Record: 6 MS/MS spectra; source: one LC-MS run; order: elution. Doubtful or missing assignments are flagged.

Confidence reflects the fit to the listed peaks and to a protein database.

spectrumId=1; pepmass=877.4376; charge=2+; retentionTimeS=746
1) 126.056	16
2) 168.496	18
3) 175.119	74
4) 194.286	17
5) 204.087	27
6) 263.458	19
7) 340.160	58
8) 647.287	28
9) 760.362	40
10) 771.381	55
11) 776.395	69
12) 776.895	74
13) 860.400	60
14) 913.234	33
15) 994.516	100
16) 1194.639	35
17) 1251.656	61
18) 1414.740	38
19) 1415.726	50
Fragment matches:
y1 +R 175.119
y8 994.516
y10 +SL 1194.639
y11 +G 1251.656
y12 +Y 1414.740
y13++ +H 776.395
b3 +TTH 340.160
b6 +YGS 647.287
b7 +L 760.362
y13++ 13C 776.895
Sequences that fit:
1. TTHYGSLPQKSQH[+57.0215]GR (0.65)
2. TTHYGSLPQK[+57.0215]SQHGR (0.10)

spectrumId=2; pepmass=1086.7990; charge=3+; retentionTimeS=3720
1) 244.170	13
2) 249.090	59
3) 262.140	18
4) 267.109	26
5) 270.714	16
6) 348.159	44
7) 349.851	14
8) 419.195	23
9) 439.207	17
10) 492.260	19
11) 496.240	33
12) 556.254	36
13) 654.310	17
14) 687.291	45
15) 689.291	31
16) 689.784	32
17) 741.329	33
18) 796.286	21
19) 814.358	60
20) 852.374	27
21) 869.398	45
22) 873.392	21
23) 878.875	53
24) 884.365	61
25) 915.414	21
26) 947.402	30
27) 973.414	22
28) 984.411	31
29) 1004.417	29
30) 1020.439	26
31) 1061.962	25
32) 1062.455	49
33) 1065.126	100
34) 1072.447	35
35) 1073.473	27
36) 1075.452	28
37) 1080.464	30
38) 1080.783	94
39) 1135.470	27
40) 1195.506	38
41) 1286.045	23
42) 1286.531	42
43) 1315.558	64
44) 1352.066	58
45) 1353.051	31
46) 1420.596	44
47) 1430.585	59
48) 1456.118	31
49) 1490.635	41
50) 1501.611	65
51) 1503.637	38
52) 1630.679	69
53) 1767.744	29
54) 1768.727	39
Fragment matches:
y2 +DK 262.140
y4 +SF 496.240
y6 +GT 654.310
y7 +S 741.329
y8 +Q 869.398
y9 +D 984.411
y12 +TTE 1315.558
y13 +D 1430.585
y14 +A 1501.611
y15 +E 1630.679
y16 +H 1767.744
y16++ 884.365
y19++ +NQI 1061.962
y22++ +WFD 1286.045
b2 +M[+15.9949]T 249.090
b3 +V 348.159
b4 +A 419.195
b5 +H 556.254
b6 +M 687.291
b8 +WF 1020.439
b9 +D 1135.470
b11++ +NQ 689.291
b12 +I 1490.635
b13++ +H 814.358
b14++ +E 878.875
y8-NH3 852.374
prec-CH4SO+++ 1065.126
prec-H2O+++ 1080.464
prec-NH3+++ 1080.783
internal HE 267.109
y19++ 13C 1062.455
Sequences that fit:
1. M[+15.9949]TVAHMWFDNQIHEADTTEDQSGTSFDK selected as M+1 (0.85)
Modifications: oxidation on M1; Formula: C138H201N37O51S2; Backbone bonds with an ion: 19 of 27

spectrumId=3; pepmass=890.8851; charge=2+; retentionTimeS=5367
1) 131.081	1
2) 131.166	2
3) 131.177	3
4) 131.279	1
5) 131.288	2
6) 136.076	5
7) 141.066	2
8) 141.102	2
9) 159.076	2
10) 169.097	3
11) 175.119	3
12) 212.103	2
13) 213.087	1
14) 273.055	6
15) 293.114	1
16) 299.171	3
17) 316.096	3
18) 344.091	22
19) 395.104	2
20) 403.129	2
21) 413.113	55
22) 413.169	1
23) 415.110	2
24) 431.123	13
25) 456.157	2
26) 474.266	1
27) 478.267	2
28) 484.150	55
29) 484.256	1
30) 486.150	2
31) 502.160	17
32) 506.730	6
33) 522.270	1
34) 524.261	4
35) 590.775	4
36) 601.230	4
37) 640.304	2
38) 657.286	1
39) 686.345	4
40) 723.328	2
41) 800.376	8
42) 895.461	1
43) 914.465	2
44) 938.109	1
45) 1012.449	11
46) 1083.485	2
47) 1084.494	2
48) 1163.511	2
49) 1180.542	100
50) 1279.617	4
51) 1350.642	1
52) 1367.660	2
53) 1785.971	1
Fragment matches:
y1 +R 175.119
y3 +WY 524.261
y5 +FE 800.376
y7 +PD 1012.449
y7++ 506.730
y8 +A 1083.485
y9 +P 1180.542
y9++ 590.775
y10 +V 1279.617
y10++ 640.304
y11 +A 1350.642
b2 +C[+39.9949]E 273.055
b3 +A 344.091
b4 +S 431.123
b5 +A 502.160
b6 +V 601.230
y9-NH3 1163.511
b4-H2O 413.113
b5-H2O 484.150
a3 316.096
a4 403.129
internal AS-CO 131.081
internal AS-H2O 141.066
internal PA-CO 141.102
internal AS 159.076
internal PA 169.097
internal PD 213.087
internal PAPDFE 657.286
Imm-Y 136.076
y8 13C 1084.494
Sequences that fit:
1. C[+39.9949]EASAVPAPDFEWYR (0.75)

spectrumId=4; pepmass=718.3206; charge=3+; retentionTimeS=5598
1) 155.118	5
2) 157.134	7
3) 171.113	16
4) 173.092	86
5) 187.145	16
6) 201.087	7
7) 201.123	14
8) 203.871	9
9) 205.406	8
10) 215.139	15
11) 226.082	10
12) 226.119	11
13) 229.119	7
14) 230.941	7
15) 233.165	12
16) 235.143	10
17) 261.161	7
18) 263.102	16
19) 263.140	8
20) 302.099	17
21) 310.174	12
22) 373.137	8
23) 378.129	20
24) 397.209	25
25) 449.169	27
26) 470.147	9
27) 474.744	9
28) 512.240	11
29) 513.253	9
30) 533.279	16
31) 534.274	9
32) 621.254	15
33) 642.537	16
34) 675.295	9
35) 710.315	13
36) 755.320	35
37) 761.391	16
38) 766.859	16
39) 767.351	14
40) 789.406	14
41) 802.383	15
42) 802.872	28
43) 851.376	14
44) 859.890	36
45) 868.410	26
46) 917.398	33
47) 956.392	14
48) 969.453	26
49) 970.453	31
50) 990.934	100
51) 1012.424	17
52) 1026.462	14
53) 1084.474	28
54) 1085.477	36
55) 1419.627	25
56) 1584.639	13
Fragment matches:
y2 +YK 310.174
y3 +S 397.209
y4 +D 512.240
y6 +NE 755.320
y7 +L 868.410
y8 +T 969.453
y9 +D 1084.474
y12 +AE[+21.9819]L 1419.627
y12++ 710.315
y13++ +I 766.859
y14++ +A 802.383
y15++ +D 859.890
y16++ +D 917.398
y17++ +F 990.934
y18++ +A 1026.462
b2 +TA 173.092
b6 621.254
b9 +IAE[+21.9819] 956.392
y7-NH3 851.376
internal TL-CO 187.145
internal LD-CO 201.123
internal TL 215.139
internal LD 229.119
internal FD 263.102
internal DDA 302.099
internal FDD 378.129
internal AFDD 449.169
y8 13C 970.453
y9 13C 1085.477
Sequences that fit:
1. TAFDDAIAELDTLNEDSYK and a sodium ion in place of a proton (+21.982 Da), position not fixed by the fragments (0.90)

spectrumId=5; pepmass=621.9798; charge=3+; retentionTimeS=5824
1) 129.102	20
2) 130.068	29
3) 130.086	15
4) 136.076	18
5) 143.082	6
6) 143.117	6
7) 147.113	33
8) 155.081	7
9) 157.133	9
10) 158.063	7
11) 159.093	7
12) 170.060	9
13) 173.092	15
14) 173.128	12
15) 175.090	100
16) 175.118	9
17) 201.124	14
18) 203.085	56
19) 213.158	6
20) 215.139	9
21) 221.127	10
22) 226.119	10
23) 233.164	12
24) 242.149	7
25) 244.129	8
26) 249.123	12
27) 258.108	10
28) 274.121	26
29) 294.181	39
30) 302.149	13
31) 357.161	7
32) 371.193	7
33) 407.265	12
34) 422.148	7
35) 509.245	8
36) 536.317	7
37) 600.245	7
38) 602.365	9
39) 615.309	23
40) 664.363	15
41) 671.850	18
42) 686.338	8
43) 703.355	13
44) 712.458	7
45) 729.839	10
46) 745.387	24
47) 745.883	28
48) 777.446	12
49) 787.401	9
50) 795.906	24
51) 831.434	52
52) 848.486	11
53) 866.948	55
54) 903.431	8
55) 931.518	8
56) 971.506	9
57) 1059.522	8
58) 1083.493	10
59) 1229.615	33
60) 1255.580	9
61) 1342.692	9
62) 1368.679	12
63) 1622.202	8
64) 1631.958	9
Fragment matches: none made
Sequences that fit: no peptide assigned

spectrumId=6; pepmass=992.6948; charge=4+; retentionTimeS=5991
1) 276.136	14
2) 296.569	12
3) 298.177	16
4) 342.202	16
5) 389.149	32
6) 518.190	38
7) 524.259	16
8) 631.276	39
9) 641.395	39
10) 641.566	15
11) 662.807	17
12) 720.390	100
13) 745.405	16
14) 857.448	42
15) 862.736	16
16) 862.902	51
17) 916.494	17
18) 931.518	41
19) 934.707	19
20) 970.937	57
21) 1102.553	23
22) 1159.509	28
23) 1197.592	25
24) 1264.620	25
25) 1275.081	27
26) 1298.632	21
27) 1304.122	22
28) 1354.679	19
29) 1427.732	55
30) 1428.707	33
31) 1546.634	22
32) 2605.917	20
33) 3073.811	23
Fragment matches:
y4 524.259
y6 +PV 720.390
y7 +H 857.448
y10 +MYL 1264.620
y15++ 862.902
y17++ +SE 970.937
b3 +C[+57.0215]VE 389.149
b4 +E 518.190
b5 +L 631.276
b13-NH3 1546.634
internal FQ 276.136
Sequences that fit:
1. C[+57.0215]VEELPEWNFDGSSTFQSEGSNSDMYLHPVAMFR selected as M+1 (0.55)
2. C[+57.0215]VEELPEWNFDGSSTFQSEGSNSN[+0.9840]MYLHPVAMFR selected as M+1 (0.20)
3. C[+57.0215]VEELPEWNFDGSSTFQSEGSN[+0.9840]SNMYLHPVAMFR selected as M+1 (0.15)

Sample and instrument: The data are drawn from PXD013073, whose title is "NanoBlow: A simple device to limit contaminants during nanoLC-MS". The sample analysed here came from Mus musculus. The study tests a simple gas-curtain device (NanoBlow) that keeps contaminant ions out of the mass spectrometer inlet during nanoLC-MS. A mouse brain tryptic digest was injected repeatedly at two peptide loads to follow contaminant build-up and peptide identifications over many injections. Conditions of this sample: material: brain tryptic digest; dose: 100 ng peptide injected. Protein cleavage by trypsin. The instrument was Q Exactive, and the fragmentation method was HCD.